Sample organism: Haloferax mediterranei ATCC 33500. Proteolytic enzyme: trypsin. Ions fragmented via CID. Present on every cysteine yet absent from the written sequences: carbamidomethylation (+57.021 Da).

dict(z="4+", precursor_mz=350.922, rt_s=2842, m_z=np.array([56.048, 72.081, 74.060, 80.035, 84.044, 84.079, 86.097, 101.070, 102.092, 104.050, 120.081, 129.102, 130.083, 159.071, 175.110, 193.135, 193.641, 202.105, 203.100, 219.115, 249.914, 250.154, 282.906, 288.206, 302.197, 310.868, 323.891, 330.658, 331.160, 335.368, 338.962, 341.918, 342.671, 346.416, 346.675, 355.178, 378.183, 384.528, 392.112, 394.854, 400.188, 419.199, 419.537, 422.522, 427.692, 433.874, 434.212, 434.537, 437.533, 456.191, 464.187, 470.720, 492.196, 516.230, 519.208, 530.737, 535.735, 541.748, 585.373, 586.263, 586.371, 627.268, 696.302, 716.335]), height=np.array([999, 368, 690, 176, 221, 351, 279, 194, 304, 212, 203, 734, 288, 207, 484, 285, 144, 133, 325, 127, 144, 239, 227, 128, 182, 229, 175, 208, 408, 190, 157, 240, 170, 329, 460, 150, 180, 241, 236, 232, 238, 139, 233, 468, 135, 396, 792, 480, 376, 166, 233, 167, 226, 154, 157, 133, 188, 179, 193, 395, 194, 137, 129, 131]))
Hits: unknown
Neutral mass: 1399.659 Da